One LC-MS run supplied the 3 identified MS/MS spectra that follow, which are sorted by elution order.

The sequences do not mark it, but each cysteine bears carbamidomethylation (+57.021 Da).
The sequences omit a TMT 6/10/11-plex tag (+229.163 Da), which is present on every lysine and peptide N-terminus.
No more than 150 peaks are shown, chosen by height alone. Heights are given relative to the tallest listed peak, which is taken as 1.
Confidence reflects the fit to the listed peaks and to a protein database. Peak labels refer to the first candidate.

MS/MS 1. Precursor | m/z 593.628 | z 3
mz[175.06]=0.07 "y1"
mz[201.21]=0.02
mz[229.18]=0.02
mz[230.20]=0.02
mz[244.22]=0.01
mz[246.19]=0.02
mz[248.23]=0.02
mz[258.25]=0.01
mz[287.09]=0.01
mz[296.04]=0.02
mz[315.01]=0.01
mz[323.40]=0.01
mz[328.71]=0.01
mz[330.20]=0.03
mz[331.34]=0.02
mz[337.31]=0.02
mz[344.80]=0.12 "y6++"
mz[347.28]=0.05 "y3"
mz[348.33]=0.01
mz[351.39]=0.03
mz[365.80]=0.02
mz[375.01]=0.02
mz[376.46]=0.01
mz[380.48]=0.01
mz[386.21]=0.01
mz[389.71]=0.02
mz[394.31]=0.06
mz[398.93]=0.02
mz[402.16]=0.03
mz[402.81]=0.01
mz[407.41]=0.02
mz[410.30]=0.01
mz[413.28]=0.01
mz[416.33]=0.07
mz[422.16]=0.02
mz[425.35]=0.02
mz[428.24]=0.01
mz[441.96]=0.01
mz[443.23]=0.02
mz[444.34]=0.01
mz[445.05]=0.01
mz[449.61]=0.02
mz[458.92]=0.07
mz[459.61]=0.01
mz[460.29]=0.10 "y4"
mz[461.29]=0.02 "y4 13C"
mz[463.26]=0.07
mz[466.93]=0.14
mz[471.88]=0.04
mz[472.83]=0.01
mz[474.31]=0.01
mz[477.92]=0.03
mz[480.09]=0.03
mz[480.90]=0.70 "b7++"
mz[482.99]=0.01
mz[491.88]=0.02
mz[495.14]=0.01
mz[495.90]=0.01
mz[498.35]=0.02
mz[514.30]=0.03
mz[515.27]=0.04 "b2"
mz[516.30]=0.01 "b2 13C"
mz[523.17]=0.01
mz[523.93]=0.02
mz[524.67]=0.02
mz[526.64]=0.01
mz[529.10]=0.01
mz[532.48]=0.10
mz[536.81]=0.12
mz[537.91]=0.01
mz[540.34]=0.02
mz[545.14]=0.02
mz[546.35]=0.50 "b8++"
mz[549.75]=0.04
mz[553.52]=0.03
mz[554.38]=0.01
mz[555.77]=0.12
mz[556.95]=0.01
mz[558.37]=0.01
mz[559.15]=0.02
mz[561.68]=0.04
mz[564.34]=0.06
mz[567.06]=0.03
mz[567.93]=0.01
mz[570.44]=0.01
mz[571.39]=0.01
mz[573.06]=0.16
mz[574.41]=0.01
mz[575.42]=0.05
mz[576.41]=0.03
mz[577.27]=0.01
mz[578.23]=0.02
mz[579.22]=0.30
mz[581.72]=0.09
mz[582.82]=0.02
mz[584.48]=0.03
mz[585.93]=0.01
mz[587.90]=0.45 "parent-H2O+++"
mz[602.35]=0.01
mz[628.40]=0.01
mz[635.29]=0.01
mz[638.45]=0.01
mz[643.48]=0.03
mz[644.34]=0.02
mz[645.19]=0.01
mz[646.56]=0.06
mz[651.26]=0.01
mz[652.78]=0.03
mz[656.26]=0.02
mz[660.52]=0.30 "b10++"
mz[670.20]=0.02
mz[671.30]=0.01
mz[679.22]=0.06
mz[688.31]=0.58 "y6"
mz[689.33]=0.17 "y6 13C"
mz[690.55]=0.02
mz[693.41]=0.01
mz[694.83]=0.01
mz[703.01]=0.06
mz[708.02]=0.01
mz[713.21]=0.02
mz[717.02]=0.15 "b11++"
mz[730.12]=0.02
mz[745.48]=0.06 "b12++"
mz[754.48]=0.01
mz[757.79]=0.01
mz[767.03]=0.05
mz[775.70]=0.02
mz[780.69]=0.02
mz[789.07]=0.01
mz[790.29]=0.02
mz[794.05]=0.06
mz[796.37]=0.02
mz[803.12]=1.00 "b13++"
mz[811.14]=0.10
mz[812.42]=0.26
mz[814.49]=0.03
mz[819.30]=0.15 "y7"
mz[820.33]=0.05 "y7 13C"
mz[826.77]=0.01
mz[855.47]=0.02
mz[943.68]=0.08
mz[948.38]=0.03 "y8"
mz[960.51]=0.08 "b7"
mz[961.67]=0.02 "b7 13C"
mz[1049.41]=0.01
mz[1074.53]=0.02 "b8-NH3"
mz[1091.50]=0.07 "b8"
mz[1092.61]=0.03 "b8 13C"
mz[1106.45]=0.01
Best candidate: REGTGTEMPMIGDR
Match confidence: high, 99%

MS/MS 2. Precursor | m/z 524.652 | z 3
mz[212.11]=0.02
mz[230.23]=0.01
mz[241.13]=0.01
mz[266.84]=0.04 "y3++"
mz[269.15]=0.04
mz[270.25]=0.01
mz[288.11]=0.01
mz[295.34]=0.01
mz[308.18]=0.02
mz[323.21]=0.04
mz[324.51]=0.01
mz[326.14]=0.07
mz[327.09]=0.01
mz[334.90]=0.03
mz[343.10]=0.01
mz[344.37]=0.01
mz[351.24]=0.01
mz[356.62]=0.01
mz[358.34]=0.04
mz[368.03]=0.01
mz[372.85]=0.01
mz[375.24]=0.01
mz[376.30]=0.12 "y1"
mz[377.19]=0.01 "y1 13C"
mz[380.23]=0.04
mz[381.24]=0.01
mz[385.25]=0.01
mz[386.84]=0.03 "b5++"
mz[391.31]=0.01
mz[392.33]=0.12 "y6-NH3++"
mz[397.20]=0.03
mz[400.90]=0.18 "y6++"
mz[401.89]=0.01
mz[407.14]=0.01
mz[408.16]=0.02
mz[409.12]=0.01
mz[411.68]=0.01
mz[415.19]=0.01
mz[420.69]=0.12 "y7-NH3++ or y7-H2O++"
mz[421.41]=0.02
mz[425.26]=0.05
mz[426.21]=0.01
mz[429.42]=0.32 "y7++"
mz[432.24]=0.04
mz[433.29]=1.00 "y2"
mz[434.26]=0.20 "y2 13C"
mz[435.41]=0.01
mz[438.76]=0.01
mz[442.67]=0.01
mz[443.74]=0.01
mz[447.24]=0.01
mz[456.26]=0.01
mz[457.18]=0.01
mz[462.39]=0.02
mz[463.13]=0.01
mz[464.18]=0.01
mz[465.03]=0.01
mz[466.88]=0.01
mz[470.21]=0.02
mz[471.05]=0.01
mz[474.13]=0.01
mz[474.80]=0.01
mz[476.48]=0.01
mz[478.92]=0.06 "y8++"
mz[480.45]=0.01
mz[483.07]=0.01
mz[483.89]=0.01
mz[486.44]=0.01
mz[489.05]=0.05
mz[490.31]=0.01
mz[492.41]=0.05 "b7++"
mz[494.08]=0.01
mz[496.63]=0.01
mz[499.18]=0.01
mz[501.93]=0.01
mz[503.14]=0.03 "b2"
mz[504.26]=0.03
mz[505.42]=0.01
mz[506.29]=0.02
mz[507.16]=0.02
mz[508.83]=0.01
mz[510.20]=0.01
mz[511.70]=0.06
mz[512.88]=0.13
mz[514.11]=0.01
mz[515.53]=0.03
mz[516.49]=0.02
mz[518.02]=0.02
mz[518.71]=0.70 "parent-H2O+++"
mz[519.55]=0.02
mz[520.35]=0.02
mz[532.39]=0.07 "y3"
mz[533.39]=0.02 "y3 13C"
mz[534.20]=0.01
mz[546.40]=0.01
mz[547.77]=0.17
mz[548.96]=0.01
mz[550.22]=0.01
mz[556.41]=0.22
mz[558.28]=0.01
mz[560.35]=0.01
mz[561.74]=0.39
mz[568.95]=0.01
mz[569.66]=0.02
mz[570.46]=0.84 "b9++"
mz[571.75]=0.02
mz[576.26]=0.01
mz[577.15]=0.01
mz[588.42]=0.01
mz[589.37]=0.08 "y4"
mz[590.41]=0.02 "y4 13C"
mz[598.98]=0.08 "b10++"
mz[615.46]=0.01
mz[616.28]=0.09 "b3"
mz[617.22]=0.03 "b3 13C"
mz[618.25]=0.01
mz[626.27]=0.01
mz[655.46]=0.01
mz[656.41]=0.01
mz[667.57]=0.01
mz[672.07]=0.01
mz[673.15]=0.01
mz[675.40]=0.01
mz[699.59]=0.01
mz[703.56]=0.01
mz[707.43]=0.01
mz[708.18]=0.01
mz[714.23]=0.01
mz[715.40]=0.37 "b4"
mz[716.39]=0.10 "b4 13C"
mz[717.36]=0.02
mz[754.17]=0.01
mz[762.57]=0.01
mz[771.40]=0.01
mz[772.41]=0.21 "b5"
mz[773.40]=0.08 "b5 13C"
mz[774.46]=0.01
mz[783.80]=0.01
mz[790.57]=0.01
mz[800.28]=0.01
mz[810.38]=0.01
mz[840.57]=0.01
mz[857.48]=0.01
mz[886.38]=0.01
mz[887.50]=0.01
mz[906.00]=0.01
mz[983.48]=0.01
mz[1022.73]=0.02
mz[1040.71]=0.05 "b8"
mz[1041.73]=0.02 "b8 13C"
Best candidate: ICIVGPNGVGK
Match confidence: fairly high, 90%

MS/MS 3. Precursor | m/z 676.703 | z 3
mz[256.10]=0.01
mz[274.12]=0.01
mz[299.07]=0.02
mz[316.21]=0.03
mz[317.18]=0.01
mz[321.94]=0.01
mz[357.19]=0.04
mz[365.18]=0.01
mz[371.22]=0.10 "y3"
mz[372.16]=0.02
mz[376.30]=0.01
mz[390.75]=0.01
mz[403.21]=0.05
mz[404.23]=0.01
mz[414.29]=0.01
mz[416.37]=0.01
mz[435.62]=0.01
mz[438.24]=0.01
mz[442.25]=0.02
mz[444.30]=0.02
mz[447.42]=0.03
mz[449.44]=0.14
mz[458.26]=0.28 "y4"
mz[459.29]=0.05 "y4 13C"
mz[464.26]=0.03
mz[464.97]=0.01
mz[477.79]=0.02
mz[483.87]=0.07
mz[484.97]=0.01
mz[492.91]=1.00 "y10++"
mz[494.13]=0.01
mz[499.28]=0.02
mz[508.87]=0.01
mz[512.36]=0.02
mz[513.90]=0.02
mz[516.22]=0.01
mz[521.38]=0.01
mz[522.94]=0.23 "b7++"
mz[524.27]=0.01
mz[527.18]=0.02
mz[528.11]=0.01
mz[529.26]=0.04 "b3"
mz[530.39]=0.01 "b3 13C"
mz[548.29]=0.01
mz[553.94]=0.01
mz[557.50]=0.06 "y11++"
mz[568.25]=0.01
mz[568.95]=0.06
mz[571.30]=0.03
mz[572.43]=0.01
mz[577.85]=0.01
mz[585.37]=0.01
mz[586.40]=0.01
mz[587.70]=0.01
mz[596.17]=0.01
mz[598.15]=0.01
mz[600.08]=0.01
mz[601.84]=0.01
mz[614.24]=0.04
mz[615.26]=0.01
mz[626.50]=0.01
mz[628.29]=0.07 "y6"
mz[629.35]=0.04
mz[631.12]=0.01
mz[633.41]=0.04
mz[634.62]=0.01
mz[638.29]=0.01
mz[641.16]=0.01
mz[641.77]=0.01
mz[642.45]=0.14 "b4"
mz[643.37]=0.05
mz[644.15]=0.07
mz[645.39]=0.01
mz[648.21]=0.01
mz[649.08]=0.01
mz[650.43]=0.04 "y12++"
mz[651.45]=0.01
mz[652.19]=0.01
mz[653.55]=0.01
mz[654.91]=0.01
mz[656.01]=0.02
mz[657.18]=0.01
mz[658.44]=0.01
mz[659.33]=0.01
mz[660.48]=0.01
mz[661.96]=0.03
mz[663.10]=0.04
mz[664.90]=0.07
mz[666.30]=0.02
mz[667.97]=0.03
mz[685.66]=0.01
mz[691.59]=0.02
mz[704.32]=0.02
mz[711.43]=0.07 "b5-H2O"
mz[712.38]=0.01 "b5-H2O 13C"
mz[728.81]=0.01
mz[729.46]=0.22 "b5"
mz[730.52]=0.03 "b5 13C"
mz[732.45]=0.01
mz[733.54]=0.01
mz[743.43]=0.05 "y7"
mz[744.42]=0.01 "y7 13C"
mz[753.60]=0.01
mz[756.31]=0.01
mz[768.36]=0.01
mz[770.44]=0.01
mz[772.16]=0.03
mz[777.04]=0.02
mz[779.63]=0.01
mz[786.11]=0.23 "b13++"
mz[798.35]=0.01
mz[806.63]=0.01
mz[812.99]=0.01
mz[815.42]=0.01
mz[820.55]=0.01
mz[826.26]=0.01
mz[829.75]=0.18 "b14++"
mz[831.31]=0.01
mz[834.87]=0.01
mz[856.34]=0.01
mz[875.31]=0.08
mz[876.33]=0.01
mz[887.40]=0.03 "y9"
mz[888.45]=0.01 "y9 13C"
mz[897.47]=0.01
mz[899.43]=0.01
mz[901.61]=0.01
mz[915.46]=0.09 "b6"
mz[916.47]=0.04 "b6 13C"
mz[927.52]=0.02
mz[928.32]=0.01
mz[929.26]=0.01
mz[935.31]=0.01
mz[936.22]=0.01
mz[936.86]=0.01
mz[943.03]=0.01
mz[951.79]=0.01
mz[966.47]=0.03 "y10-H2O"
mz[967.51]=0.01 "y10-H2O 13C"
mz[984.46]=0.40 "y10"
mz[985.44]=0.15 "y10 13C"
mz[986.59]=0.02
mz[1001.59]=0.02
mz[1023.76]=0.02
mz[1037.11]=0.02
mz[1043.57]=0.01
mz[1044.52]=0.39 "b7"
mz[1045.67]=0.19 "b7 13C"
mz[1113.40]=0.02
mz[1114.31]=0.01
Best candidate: SVLLSWEPGSDGLSPVR
Match confidence: high, 99%

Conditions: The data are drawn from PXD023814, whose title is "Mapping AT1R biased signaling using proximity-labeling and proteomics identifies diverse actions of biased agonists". The biological source of the sample is Homo sapiens. The sample: material: cells (streptavidin-enriched proximity-labeled proteins); genotype: doxycycline-inducible AT1R-APEX overexpression; extract: biotin-streptavidin enrichment; method: TMT multiplexed labeling, Orbitrap. The protein sample was treated with trypsin for digestion. Precursors were fragmented using CID. Low-resolution MS/MS; allow 0.5 m/z on fragment masses.